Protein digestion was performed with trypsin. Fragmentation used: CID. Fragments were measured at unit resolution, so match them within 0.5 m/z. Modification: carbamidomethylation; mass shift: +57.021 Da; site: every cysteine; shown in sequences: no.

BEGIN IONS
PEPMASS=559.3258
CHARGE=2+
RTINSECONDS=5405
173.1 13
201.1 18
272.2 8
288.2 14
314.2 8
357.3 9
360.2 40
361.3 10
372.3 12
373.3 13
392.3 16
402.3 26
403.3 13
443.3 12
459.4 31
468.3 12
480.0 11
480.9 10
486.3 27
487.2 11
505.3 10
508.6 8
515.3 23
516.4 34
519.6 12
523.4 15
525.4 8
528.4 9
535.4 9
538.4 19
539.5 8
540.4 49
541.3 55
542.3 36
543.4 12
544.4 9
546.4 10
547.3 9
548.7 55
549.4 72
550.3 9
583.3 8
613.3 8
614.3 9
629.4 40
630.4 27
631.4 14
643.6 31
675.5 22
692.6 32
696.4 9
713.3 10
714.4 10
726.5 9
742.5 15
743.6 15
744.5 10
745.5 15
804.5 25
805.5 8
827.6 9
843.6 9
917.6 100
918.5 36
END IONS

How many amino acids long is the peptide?
Peptide length = 11 residues.

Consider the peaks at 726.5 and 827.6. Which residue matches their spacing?
Gap: 101.1 | Match: threonine (T) | Residue mass: 101.0

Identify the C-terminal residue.
That is lysine (K).

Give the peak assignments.
173.1 [a2]; 201.1 [b2]; 314.2 [b3]; 392.3 [y4]; 443.3 [b4]; 459.4 [y9(2+)]; 505.3 [y5]; 538.4 [b5-18]; 539.5 [b5-18 isotope]; 613.3 [b6]; 675.5 [y7]; 726.5 [b7]; 804.5 [y8]; 805.5 [y8 isotope]; 827.6 [b8]; 917.6 [y9]; 918.5 [y9 isotope]

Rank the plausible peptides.
- TVLELGITGSK (near certain)

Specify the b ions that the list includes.
b2, b3, b4, b6, b7 and b8.

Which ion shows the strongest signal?
m/z 917.6 corresponds to y9, i.e. the last 9 residues (LELGITGSK), charge 1+.